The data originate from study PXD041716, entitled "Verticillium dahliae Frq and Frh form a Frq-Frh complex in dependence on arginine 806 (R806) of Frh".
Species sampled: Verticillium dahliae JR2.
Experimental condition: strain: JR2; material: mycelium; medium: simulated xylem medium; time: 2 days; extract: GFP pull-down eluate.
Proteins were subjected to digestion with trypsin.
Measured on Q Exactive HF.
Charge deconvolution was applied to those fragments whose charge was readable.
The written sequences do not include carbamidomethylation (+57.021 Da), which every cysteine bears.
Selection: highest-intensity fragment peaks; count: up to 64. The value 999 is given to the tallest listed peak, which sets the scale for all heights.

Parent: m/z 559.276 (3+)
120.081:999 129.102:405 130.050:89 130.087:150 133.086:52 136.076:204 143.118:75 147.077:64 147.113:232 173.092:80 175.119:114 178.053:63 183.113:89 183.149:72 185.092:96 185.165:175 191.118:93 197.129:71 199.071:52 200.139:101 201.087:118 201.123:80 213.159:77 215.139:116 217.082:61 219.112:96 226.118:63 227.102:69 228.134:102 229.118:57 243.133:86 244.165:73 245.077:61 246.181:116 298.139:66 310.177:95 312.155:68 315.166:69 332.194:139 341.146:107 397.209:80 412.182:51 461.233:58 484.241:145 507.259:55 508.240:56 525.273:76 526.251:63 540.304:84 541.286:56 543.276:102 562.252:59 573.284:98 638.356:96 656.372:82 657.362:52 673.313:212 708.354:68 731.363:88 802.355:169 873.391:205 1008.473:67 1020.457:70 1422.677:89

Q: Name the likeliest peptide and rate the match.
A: QVVDTLFAEDPENAK
Probability: 99%
Not ruled out: none

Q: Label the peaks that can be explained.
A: 120.08 [immonium F] | 129.10 [y1-H2O] | 130.09 [y1-NH3] | 147.11 [y1] | 173.09 [int AE-CO] | 191.12 [int FA-CO] | 197.13 [int TL-H2O] | 199.07 [int DT-H2O] | 200.14 [a2] | 201.09 [int AE] | 201.12 [y2-NH3] | 215.14 [int TL] | 217.08 [int DT] | 219.11 [int FA] | 227.10 [int PE] | 228.13 [b2] | 245.08 [int ED] | 310.18 [b3-NH3] | 315.17 [y3-NH3] | 332.19 [y3] | 341.15 [int PEN] | 412.18 [int PENA] | 461.23 [y4] | 525.27 [b5-H2O] | 526.25 [b5-NH3] | 543.28 [b5] | 638.36 [b6-H2O] | 673.31 [y6] | 802.36 [y7] | 873.39 [y8] | 1020.46 [y9]

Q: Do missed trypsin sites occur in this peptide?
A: No missed sites.